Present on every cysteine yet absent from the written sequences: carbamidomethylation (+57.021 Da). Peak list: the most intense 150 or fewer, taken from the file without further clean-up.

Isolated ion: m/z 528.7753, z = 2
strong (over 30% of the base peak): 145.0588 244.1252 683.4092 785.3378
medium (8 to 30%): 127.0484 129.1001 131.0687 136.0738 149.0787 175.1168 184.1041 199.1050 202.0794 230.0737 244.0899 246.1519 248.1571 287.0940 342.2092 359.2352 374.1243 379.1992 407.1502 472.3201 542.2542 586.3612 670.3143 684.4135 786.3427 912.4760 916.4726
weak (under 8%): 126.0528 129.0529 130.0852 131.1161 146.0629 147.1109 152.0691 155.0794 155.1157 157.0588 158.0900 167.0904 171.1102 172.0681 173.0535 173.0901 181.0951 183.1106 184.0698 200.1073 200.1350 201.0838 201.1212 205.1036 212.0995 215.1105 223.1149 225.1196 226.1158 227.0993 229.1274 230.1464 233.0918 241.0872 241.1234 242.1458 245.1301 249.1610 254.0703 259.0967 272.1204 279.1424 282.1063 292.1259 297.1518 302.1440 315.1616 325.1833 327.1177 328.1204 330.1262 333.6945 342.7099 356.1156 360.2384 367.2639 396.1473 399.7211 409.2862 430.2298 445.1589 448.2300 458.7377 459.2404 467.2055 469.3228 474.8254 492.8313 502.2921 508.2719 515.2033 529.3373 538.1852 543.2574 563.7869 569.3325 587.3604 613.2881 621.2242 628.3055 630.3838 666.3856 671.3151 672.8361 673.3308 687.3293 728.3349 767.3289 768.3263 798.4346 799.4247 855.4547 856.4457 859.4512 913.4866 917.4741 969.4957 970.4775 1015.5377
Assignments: [(175.1168, "y1"), (246.1519, "y2"), (359.2352, "y3"), (472.3201, "y4"), (586.3612, "y5"), (683.4092, "y6"), (342.2092, "y6^2"), (798.4346, "y7"), (399.7211, "y7^2"), (855.4547, "y8"), (912.4760, "y9"), (969.4957, "y10"), (145.0588, "b2"), (202.0794, "b3"), (259.0967, "b4"), (374.1243, "b5"), (158.0900, "y1-17"), (229.1274, "y2-17"), (569.3325, "y5-17"), (666.3856, "y6-17"), (333.6945, "y6-17^2"), (448.2300, "y9-17^2"), (127.0484, "b2-18"), (184.0698, "b3-18"), (241.0872, "b4-18"), (356.1156, "b5-18"), (172.0681, "internal GGG"), (230.0737, "internal GGD"), (287.0940, "internal GGGD"), (325.1833, "internal PNI"), (146.0629, "b2 isotope"), (342.7099, "y6^2 isotope"), (360.2384, "y3 isotope"), (587.3604, "y5 isotope"), (684.4135, "y6 isotope"), (913.4866, "y9 isotope")]
Best candidate: SGGGDPNILAR
How sure: 99%
PTMs: none | Molecular formula: C43H73N15O16 | Calculated mass: 1055.5360 Da | Mass error: +0.1 ppm | Explained intensity: 40% | Bond coverage: 10 of 10 | Taxon: Arabidopsis thaliana | Neutral mass: 1055.536 Da

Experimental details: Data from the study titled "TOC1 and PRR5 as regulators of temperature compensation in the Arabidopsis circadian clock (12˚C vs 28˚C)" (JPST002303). The origin of the sample is Arabidopsis thaliana. Proteins were cut into peptides with trypsin. Spectra were recorded on Orbitrap Exploris 480 using HCD fragmentation.